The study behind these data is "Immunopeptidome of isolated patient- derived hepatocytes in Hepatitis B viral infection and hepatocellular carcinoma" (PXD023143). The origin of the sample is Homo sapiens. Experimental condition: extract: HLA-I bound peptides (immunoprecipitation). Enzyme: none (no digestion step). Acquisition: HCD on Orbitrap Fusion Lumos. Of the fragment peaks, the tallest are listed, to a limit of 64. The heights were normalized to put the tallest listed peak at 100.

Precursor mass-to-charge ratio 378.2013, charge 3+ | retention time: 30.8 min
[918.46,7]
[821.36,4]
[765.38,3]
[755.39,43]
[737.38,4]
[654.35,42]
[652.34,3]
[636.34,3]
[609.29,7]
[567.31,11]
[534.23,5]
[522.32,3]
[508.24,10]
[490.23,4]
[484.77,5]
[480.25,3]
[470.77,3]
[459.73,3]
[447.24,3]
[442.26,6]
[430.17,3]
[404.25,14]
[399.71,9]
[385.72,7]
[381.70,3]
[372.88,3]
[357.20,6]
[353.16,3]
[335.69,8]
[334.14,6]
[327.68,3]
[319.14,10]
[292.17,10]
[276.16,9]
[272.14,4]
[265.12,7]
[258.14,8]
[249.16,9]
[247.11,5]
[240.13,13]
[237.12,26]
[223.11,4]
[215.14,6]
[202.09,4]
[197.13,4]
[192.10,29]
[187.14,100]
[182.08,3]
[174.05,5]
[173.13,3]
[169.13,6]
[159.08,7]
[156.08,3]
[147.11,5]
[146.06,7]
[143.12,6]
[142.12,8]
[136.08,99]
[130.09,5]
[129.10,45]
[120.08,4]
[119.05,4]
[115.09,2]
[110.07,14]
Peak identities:
- 187.14: a2
- 136.08: Imm-Y
- 129.10: y1-H2O
- 755.39: y6
- 654.35: y5
- 237.12: internal YT-CO
- 404.25: y3
- 567.31: y4
- 508.24: internal SYKE
- 292.17: internal YK
- 276.16: y2
- 258.14: y2-H2O
- 265.12: internal YT
- 918.46: y7
- 215.14: b2
- 147.11: y1
- 130.09: y1-NH3
- 247.11: internal YT-H2O
- 737.38: y6-H2O
- 197.13: b2-H2O
- 459.73: y7²⁺
- 480.25: internal TSYK
- 636.34: y5-H2O
- 327.68: y5²⁺
Sequence: TIYTSYKEK
Confidence: confident
Mass error: +0.8 ppm; Intensity explained: 66%; Bonds covered: 7 of 8; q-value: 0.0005; Stretches of unproven order: T1-I2